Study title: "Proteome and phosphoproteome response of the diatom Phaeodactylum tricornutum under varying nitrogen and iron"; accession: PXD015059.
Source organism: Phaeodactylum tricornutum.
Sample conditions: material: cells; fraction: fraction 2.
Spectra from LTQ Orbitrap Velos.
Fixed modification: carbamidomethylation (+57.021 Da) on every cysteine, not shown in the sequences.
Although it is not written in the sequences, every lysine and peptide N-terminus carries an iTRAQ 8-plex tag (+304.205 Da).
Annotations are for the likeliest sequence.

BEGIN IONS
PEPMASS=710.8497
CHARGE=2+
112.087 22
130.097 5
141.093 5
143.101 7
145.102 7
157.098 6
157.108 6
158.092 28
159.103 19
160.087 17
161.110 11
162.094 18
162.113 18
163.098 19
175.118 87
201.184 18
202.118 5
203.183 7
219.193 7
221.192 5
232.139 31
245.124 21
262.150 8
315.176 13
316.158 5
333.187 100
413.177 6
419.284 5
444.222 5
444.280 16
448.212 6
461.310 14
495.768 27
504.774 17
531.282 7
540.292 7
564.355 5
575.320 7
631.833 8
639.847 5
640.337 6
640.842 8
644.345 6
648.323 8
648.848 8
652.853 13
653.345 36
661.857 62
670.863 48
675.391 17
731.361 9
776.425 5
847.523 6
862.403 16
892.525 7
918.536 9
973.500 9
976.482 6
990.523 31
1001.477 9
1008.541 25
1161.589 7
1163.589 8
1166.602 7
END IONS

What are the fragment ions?
immonium R-NH3 (112.09) | y1-H2O (157.11) | y1-NH3 (158.09) | y1 (175.12) | y2-NH3 (245.12) | y2 (262.15) | y3-H2O (315.18) | y3-NH3 (316.16) | y3 (333.19) | y4 (448.21) | b1 (461.31) | b6-H3PO4(2+) (495.77) | b7-H3PO4(2+) (531.28) | a2 (564.36) | b2-NH3 (575.32) | y6 (648.32) | prec-H3PO4(2+) (661.86) | b3-H3PO4 (675.39) | y7-H3PO4 (731.36) | y8-H3PO4 (862.40) | b6-H3PO4 (990.52)

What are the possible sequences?
- RMT[Phospho]TVDASR (90%)
- RMTT[Phospho]VDASR (10%)
The doubt is over which residue is modified.

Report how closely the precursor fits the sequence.
The m/z calculates to 710.8497, so the error is 0.0 ppm.

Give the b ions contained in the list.
b1.

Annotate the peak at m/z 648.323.
m/z 648.323 corresponds to y6, i.e. the last 6 residues (TVDASR), charge 1+.